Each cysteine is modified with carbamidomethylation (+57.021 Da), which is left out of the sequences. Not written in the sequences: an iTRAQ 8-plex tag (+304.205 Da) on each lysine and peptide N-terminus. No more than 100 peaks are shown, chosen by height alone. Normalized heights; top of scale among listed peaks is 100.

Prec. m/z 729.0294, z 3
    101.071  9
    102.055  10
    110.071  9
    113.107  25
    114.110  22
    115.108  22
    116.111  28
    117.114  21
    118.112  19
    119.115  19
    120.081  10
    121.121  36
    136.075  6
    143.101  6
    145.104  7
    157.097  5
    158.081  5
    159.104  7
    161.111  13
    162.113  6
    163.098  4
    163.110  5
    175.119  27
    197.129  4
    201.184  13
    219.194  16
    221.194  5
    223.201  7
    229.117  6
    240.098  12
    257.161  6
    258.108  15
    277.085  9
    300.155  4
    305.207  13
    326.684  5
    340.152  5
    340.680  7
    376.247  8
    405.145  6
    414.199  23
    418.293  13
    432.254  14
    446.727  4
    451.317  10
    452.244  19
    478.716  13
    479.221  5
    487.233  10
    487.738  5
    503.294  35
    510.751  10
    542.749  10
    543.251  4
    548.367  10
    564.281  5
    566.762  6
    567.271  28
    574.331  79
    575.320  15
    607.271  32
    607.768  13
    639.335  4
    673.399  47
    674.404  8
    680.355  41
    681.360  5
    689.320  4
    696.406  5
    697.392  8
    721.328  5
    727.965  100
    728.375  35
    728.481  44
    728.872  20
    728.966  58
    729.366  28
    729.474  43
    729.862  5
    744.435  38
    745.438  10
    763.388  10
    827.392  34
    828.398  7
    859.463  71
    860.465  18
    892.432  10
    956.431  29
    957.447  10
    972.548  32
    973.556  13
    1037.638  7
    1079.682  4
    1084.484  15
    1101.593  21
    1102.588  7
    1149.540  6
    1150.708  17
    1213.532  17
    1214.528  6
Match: M(ox)DLM(ox)EQELDAVAASAVR [confident, 99%]
Modifications: oxidation on M1 and oxidation on M4 | Chemical formula: C83[13C]7H153N24[15N]O33S2 | Precursor mass error: -2.1 ppm | Explained intensity: 54% | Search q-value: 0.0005 | Protein match: Pyruvate kinase (PTTT1_LOCUS19982, A0A8J9TBN6) | Position in protein: 418-434 | Stretches of unproven order: S14-V16
What each peak is:
| m/z | ion |
|---|---|
| 175.119 | y1 +R |
| 432.254 | y4 +SAV |
| 503.294 | y5 +A |
| 574.331 | y6 +A |
| 673.399 | y7 +V |
| 744.435 | y8 +A |
| 859.463 | y9 +D |
| 972.548 | y10 +L |
| 1101.593 | y11 +E |
| 452.244 | b1 +M(ox) |
| 567.271 | b2 +D |
| 680.355 | b3 +L |
| 827.392 | b4 +M(ox) |
| 956.431 | b5 +E |
| 1084.484 | b6 +Q |
| 1213.532 | b7 +E |
| 257.161 | y2-NH3 |
| 892.432 | b5-CH4SO |
| 1149.540 | b7-CH4SO |
| 229.117 | int(DL) |
| 240.098 | int(EQ-H2O) |
| 258.108 | int(EQ) |
| 277.085 | int(M(ox)E) |
| 300.155 | int(LDA) |
| 405.145 | int(M(ox)EQ) |
| 101.071 | Imm-Q |
| 102.055 | Imm-E |
| 113.107 | reporter ion |
| 114.110 | reporter ion |
| 115.108 | reporter ion |
| 116.111 | reporter ion |
| 117.114 | reporter ion |
| 118.112 | reporter ion |
| 119.115 | reporter ion |
| 121.121 | reporter ion |
| 674.404 | y7 M+1 |
| 681.360 | b3 M+1 |
| 745.438 | y8 M+1 |
| 828.398 | b4 M+1 |
| 860.465 | y9 M+1 |
| 973.556 | y10 M+1 |
| 1102.588 | y11 M+1 |
| 1214.528 | b7 M+1 |

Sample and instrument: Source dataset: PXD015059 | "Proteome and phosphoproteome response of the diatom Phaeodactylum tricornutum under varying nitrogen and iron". The origin of the sample is Phaeodactylum tricornutum. Recorded for this sample: material: cells. Protein cleavage by trypsin. The peptides were measured on LTQ Orbitrap Velos.